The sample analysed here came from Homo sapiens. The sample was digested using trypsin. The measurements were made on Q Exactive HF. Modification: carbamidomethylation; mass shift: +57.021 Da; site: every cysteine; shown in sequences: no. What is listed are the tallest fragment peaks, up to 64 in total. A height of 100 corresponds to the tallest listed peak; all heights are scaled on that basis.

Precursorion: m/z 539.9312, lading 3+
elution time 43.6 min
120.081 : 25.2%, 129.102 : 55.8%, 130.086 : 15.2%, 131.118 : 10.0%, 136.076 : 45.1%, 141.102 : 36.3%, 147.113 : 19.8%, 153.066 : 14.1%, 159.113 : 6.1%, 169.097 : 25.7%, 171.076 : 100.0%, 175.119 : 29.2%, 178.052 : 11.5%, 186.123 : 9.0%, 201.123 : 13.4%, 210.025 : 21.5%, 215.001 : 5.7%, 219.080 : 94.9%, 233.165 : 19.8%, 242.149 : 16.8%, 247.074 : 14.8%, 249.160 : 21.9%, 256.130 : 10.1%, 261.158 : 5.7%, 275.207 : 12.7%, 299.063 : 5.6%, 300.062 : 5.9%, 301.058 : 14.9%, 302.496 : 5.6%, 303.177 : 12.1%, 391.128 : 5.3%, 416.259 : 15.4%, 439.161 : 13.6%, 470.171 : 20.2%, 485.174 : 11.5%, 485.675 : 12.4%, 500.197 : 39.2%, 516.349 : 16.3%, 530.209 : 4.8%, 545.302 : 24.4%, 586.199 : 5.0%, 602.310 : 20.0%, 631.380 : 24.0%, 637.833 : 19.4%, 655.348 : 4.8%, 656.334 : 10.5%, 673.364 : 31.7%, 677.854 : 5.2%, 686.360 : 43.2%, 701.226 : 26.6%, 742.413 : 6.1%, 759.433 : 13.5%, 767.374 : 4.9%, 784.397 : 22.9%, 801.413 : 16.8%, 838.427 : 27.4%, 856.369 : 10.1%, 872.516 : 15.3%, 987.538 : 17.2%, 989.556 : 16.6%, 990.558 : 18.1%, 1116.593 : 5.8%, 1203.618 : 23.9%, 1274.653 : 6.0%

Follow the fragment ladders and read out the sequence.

Charge 3+ and m/z 539.9312 put the neutral mass of the precursor at 1616.772 Da.

y series, C-terminal residue first, counted from water plus a proton (19.018):
y1 147.113: +128.095 = K
y2 275.207: +128.094 = K
y4 516.349: +241.142 = a gap that fits L/I + Q (order open)
y5 631.380: +115.031 = D
y6 759.433: +128.053 = Q
y7 872.516: +113.083 = L/I
y8 987.538: +115.022 = D
y9 1116.593: +129.055 = E
y10 1203.618: +87.025 = S
y11 1274.653: +71.035 = A
Step from the last y ion to MH+: 343.13 = a gap, not read here

These steps get as far as <gap 343.13>ASEDLQD<gap 241.142>KK, leaving the gaps open. L = Leu or Ile.

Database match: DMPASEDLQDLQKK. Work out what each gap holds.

343.13: DMP, 343.120 by calculation
241.142: LQ, 241.143 by calculation
The whole peptide comes to 1616.772 Da, against 1616.772 measured.

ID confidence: 99%
Marked peaks:
  129.102 y1-H2O
  130.086 y1-NH3
  147.113 y1
  219.080 a2
  247.074 b2
  256.130 int. PAS
  275.207 y2
  500.197 int. PASED
  516.349 y4
  602.310 y10^2
  631.380 y5
  637.833 y11^2
  677.854 y12-NH3^2
  686.360 y12^2
  742.413 y6-NH3
  759.433 y6
  872.516 y7
  987.538 y8
  1116.593 y9
  1203.618 y10
  1274.653 y11
Likely co-fragmented peptide: M[Oxidation]YQM[Oxidation]DIQQELQR, 3+, precursor 538.91. Ions: y1 175.119, y2 303.177, y3 416.259, b3 439.161, y4 545.302, b4 586.199, y5 673.364, b5 701.226, y6 801.413